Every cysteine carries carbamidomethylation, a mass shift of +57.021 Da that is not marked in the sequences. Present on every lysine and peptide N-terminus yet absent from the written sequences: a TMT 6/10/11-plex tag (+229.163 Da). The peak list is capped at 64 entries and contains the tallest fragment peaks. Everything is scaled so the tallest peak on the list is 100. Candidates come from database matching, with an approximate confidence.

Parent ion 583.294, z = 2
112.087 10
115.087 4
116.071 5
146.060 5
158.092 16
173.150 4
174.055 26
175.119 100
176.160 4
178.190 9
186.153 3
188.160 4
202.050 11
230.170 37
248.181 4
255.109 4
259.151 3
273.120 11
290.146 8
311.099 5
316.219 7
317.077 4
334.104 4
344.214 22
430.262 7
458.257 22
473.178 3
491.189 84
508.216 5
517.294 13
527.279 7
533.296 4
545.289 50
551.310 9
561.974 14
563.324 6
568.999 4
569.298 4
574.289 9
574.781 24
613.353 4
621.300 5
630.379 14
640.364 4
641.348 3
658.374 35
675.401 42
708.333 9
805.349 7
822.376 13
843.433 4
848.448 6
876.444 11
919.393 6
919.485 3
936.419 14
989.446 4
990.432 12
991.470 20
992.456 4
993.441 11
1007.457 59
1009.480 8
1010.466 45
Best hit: NNSLW[Dioxidation]DR, probability 90%
PTMs: dioxidation on W5
Chemical formula: C46[13C]4H77N14[15N]O17
Theoretical neutral mass: 1164.5726 Da
Share of listed intensity explained: 61%
Bond coverage: 6 of 6
Source protein: Long-chain-fatty-acid--CoA ligase 1 (ACSL1, P33121)
Location: 408-414
Protein's organism: Homo sapiens
Peak assignments: immonium R-NH3 112.087 | y1-NH3+ 158.092 | y1+ 175.119 | cleaved tag 230.170 | y2-NH3+ 273.120 | y2+ 290.146 | a1+ 316.219 | internal-W[Dioxidation]D 334.104 | b1+ 344.214 | a2+ 430.262 | b2+ 458.257 | y3-NH3+ 491.189 | y3+ 508.216 | a3+ 517.294 | b3-H2O+ 527.279 | b3+ 545.289 | precursor-H2O++ 574.289 | precursor-NH3++ 574.781 | y4+ 621.300 | a4+ 630.379 | b4-H2O+ 640.364 | b4-NH3+ 641.348 | b4+ 658.374 | y5+ 708.333 | y6-NH3+ 805.349 | y6+ 822.376 | a5+ 848.448 | b5+ 876.444 | b6+ 991.470

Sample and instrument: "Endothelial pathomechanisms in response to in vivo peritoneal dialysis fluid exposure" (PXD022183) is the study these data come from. Biological source: Homo sapiens. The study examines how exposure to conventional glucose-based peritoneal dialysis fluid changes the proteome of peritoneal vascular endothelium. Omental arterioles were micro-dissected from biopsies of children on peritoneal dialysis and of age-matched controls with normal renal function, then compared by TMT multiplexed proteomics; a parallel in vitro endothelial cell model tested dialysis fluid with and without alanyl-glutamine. Cleaved with trypsin. Instrument: Q Exactive; fragmentation: HCD.